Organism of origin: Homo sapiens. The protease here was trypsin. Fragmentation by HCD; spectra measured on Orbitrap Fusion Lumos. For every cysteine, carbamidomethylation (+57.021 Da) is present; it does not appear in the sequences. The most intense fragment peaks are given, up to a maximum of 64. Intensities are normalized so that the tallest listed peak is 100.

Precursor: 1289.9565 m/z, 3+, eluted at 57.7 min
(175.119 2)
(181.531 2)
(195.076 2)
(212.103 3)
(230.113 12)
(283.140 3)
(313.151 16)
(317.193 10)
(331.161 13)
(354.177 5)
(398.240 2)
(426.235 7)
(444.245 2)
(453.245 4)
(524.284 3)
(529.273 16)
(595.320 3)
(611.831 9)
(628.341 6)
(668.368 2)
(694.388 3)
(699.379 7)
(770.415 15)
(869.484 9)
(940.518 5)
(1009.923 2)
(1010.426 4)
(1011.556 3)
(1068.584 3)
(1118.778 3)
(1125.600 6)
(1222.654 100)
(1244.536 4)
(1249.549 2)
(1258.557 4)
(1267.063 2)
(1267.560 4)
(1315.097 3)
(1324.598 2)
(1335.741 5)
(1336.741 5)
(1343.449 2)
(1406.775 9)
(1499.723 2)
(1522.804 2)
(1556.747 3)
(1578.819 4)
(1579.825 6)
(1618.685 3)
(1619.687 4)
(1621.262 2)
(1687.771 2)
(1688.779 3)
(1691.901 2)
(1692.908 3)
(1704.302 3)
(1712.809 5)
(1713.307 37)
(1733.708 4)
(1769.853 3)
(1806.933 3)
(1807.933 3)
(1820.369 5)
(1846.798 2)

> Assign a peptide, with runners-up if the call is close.
- TQTLPSENSEESRVESTADDLGDALPGGAAVAAVPDAAR - secure

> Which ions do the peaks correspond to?
175.119,y1+
212.103,b2-H2O+
230.113,b2+
283.140,internal-PGGA
313.151,b3-H2O+
317.193,y3+
331.161,b3+
354.177,internal-PGGAA
426.235,b4-H2O+
444.245,b4+
453.245,internal-PGGAAV
529.273,y5+
611.831,y14++
668.368,y15++
699.379,y7+
770.415,y8+
869.484,y9+
940.518,y10+
1011.556,y11+
1068.584,y12+
1125.600,y13+
1222.654,y14+
1258.557,b24-NH3++
1267.063,b24++
1267.560,b24++ isotope
1315.097,b25-NH3++
1335.741,y15+
1336.741,y15+ isotope
1406.775,y16+
1578.819,y18+
1579.825,y18+ isotope
1687.771,b15+
1688.779,b15+ isotope
1691.901,y19+
1692.908,y19+ isotope
1704.302,y35-NH3++
1712.809,y35++
1806.933,y20+
1807.933,y20+ isotope

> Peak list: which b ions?
b2, b3, b4, b15 and b24.

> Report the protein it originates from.
Ribosomal oxygenase 1 (RIOX1, Q9H6W3), residues 55 to 93.

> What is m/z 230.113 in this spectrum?
The ion at m/z 230.113 is b2+, corresponding to the first 2 residues (TQ), charge 1+.

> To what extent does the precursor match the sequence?
+1.8 ppm, based on a calculated m/z of 1289.9541.